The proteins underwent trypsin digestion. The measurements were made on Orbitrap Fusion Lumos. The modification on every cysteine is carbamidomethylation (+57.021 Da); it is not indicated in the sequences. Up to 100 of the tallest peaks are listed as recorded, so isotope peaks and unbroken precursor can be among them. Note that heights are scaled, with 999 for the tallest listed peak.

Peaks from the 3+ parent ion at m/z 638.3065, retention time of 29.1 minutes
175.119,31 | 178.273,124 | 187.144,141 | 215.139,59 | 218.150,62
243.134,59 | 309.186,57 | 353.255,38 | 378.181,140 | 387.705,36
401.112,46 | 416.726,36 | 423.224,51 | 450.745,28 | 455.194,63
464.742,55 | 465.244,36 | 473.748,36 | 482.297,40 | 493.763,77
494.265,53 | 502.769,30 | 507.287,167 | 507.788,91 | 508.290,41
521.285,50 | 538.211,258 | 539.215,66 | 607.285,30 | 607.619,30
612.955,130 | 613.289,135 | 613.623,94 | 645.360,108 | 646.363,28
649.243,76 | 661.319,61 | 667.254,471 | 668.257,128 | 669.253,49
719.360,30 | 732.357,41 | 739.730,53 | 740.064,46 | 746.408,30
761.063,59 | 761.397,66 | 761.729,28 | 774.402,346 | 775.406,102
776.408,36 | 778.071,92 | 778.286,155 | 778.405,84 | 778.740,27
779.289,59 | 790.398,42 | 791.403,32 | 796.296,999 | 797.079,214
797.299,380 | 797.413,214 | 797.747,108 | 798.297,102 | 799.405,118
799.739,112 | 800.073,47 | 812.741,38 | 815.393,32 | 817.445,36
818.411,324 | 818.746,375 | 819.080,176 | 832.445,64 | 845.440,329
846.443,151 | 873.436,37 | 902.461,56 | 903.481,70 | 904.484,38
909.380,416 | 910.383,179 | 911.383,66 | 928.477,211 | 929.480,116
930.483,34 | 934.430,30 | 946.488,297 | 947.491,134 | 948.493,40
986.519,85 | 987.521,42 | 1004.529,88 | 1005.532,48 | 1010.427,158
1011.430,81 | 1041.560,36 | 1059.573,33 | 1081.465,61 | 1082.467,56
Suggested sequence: AVLHSVEGGECEEEIVR
Probability correct: 0.90
Lower-ranked matches: none close
Mods: only the fixed ones | Chemical formula: C79H129N23O30S | Monoisotopic mass: 1911.8996 Da | Explained intensity: 8% | Cleavages seen: 4 of 16 | Neutral mass: 1911.898 Da | Order not shown by the fragments: A1-E10, E13-V16
Annotation: y(1) at 175.119, y(6)++ at 387.705, b(9)-H2O++ at 416.726, y(5) at 645.360, y(5) M+1 at 646.363, y(6) at 774.402, y(6) M+1 at 775.406, y(6) M+2 at 776.408, b(9)-H2O at 832.445, y(7) at 934.430